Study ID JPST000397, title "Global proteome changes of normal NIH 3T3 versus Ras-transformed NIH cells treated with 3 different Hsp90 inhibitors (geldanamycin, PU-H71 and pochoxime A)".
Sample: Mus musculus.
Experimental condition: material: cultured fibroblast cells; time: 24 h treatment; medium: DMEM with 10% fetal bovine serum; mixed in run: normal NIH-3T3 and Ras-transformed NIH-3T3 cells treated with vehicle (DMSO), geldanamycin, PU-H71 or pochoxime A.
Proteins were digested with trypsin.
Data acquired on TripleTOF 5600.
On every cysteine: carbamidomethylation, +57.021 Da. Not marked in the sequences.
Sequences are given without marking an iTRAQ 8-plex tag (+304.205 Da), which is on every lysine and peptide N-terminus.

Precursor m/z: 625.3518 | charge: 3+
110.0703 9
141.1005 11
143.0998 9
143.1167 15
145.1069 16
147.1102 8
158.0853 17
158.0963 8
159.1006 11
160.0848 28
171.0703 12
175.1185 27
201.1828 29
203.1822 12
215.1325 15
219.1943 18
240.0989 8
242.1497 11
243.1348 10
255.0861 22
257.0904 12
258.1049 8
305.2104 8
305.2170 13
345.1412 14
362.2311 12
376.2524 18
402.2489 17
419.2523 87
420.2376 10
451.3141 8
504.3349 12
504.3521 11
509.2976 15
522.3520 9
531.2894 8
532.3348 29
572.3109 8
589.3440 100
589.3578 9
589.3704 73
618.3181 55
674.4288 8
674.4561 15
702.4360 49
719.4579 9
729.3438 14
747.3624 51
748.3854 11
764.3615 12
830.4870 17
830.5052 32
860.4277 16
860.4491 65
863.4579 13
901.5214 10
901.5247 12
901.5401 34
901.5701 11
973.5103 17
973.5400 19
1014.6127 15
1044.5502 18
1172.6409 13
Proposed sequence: NLGLQALLESEQVR
Confidence: strong
Precursor error: -12.8 ppm
Intensity explained: 46%
Source protein: A-kinase anchor protein 9 (Akap9, Q70FJ1)
Organism: Mus musculus
Neutral mass: 1873.034 Da
Order not shown by the fragments: Q12-V13
Peaks accounted for:
175.12: y1
242.15: internal LQ
243.13: internal LE
305.21: whole tag
345.14: internal SEQ
402.25: y3
419.25: b1
504.35: a2
531.29: y4
532.33: b2
589.36: b3
618.32: y5
702.44: b4
729.34: y6-18
747.36: y6
830.51: b5
860.45: y7
901.54: b6
973.54: y8
1014.61: b7
1044.55: y9
1172.64: y10